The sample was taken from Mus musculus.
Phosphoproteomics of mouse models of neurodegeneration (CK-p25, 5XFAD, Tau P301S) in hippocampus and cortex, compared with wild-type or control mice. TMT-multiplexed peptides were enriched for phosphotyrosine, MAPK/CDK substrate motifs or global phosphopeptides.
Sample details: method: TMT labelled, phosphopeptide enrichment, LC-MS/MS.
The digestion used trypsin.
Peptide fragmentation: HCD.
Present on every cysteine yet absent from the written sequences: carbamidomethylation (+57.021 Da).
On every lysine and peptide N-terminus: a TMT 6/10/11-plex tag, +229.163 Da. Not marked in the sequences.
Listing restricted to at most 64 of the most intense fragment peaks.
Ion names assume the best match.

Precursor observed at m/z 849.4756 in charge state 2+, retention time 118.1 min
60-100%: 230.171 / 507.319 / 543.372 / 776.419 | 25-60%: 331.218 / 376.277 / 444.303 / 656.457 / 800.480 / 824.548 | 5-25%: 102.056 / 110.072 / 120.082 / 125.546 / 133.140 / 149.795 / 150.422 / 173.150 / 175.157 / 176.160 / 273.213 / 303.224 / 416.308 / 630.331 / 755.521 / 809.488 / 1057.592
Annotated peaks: y1 (376.277), y2 (507.319), y5 (776.419), b1 (331.218), b2 (444.303), b3 (543.372), b4 (656.457), b5 (755.521), y8-H3PO4 (1057.592), b6-H3PO4 (824.548), a1 (303.224), a2 (416.308), parent-H3PO4 2+ (800.480), whole tag (230.171)
Sequence: TLVLVS[+79.9663]PGDMK
Estimated confidence: almost certain, 99%
Monoisotopic mass: 1696.9240 Da
Mass error: +7.4 ppm
Bond coverage: 8 of 10
Taxon: Mus musculus
Measured neutral mass: 1696.937 Da